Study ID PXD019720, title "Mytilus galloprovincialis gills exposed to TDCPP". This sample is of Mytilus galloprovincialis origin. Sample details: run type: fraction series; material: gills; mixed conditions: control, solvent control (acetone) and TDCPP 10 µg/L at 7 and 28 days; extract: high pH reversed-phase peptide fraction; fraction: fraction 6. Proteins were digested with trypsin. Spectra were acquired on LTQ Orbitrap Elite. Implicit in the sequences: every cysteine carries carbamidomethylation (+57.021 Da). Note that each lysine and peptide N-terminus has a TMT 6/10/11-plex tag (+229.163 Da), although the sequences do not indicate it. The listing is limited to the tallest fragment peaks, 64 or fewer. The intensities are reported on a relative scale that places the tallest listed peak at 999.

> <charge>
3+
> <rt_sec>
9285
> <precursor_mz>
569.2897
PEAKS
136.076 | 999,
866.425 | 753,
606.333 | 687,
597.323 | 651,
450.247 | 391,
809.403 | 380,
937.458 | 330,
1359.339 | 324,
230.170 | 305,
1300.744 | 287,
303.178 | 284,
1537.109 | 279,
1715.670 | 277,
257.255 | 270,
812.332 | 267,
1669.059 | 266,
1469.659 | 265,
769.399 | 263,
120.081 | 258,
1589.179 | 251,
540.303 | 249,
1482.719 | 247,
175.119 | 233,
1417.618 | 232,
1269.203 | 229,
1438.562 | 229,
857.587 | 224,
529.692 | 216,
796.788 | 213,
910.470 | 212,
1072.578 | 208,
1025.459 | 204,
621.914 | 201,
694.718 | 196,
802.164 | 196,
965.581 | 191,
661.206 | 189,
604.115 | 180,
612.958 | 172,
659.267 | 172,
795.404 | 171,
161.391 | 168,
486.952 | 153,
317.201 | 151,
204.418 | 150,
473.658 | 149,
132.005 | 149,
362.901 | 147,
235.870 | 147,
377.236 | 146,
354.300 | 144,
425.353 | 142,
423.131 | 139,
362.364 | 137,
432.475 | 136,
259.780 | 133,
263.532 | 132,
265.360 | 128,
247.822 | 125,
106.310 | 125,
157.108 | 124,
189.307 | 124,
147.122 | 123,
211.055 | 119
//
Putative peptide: FYGPDGAYGVFAGR, probability 99%
Modified residues: only the fixed ones; Molecular formula: C78[13C]4H113N18[15N]O21; Mass error: +0.6 ppm; Bond coverage: 10 of 13; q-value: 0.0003; Species: Mytilus galloprovincialis; Precursor neutral mass: 1704.847 Da; Residues whose order the peaks leave open: P4-D5, G9-V10, A12-G13
Annotated peaks: 175.119 (y1+), 303.178 (y3+), 450.247 (y4+), 606.333 (y6+), 769.399 (y7+), 377.236 (b1+), 540.303 (b2+), 597.323 (b3+), 809.403 (b5+), 866.425 (b6+), 937.458 (b7+), 157.108 (y1-H2O+), 120.081 (imm. F), 136.076 (imm. Y), 230.170 (tag ion)